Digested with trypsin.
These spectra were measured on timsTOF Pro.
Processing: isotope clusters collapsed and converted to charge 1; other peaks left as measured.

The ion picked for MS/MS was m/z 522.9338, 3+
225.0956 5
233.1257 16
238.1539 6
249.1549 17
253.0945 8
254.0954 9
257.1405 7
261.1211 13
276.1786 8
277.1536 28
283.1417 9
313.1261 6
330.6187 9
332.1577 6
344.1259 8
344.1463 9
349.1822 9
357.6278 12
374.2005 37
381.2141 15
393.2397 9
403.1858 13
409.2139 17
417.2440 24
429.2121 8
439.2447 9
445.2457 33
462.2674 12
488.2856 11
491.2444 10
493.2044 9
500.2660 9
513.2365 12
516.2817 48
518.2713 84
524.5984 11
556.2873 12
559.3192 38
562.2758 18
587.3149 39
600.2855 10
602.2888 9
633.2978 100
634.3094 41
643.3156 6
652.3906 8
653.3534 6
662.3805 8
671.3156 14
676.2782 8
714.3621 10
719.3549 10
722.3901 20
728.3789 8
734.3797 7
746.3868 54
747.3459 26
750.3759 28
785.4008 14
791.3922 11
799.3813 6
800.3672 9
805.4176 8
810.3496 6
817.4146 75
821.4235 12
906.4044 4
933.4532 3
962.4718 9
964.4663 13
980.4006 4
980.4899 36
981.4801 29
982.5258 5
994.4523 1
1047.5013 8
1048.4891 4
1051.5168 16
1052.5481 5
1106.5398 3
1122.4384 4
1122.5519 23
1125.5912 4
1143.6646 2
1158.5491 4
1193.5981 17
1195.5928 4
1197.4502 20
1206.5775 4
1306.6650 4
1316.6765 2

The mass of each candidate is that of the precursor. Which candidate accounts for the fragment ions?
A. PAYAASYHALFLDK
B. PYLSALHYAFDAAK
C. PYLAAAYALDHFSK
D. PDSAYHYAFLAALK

PYLAAAYALDHFSK, option C. Compare the matched b and y ions: 1 for A, 5 for B, 18 for C and 0 for D.

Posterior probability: 99%
What each peak is: 381.2141 is y(3), 518.2713 is y(4), 633.2978 is y(5), 746.3868 is y(6), 817.4146 is y(7), 409.2139 is y(7)(2+), 980.4899 is y(8), 1051.5168 is y(9), 1122.5519 is y(10), 1193.5981 is y(11), 1306.6650 is y(12), 261.1211 is b(2), 374.2005 is b(3), 445.2457 is b(4), 516.2817 is b(5), 587.3149 is b(6), 750.3759 is b(7), 821.4235 is b(8), 500.2660 is y(4)-H2O, 728.3789 is y(6)-H2O, 962.4718 is y(8)-H2O, 233.1257 is a(2), 488.2856 is a(5), 559.3192 is a(6), 722.3901 is a(7), 225.0956 is int. DH-CO, 253.0945 is int. DH, 277.1536 is int. YL